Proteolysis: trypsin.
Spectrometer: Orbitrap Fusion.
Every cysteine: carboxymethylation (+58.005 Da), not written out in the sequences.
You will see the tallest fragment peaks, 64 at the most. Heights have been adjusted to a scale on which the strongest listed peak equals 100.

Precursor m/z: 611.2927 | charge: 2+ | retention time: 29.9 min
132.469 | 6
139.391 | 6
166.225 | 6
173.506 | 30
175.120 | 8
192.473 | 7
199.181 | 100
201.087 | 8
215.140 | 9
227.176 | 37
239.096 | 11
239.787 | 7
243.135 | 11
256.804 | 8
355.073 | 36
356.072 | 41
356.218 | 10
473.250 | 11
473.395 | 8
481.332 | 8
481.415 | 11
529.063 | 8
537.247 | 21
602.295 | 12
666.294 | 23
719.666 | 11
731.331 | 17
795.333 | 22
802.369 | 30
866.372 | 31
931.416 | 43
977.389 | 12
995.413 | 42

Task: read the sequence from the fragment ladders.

Precursor at m/z 611.2927 and 2+, hence neutral mass 1220.571 Da.

y series (read from the C-terminus; start 19.018, water plus a proton):
y1 175.120: +156.102 = R
y? 537.247: +362.127 = a gap (residues unknown)
y? 666.294: +129.047 = E
y? 795.333: +129.039 = E
y? 866.372: +71.039 = A
y? 995.413: +129.041 = E
From the final y ion to the whole peptide (MH+): 226.17 = maybe L/I + L/I

For the b series, read from the N-terminus and start from a proton (1.007):
b2 227.176: +226.169 = maybe L/I + L/I
b3 356.218: +129.042 = E

Result: [226.169]EAEE[362.127]R, incomplete where a mass is shown.

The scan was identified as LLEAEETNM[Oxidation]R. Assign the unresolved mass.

226.169: LL, 226.168 by calculation
362.127: TNM[Oxidation], 362.126 by calculation
Calculated mass 1220.571 Da; observed 1220.571 Da.

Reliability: 0.99
Peak labels: 175.120 = y1; 199.181 = a2; 201.087 = EA internal; 215.140 = LE-CO internal; 227.176 = b2; 243.135 = LE internal; 356.218 = b3; 473.250 = y4-CH4SO; 537.247 = y4; 602.295 = parent-H2O 2+; 666.294 = y5; 731.331 = y6-CH4SO; 795.333 = y6; 802.369 = y7-CH4SO; 866.372 = y7; 931.416 = y8-CH4SO; 995.413 = y8